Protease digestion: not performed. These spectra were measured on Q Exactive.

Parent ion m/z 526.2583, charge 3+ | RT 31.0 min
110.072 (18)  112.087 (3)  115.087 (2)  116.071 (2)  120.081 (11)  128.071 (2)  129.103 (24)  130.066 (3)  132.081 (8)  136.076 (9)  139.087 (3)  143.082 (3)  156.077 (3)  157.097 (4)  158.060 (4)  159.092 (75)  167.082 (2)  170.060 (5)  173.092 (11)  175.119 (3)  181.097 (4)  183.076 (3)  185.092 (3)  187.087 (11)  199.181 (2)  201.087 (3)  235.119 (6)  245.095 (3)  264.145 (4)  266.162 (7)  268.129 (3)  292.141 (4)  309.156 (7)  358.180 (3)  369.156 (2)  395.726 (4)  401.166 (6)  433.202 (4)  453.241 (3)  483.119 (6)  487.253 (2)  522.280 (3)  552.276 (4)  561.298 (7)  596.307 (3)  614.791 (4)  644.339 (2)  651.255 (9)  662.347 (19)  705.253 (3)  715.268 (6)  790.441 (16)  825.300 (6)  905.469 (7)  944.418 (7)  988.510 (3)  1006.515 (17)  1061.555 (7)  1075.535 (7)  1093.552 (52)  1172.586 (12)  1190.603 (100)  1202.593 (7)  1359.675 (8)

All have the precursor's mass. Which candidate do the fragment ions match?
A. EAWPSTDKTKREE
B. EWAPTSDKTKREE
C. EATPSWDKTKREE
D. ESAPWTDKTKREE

EAWPSTDKTKREE, labeled A.

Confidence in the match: 0.99
Peak identities: {"immonium R-NH3": 112.087, "int. PS-CO": 157.097, "immonium W": 159.092, "int. PS-H2O": 167.082, "a2": 173.092, "b2-H2O": 183.076, "int. PS": 185.092, "b2": 201.087, "b3-H2O": 369.156, "y6(2+)": 395.726, "int. PSTD": 401.166, "y3": 433.202, "y7(2+)": 453.241, "y4": 561.298, "y5-H2O": 644.339, "y5": 662.347, "y6": 790.441, "y7": 905.469, "y8-H2O": 988.510, "y8": 1006.515, "y9-H2O": 1075.535, "y9": 1093.552, "y10-H2O": 1172.586, "y10": 1190.603}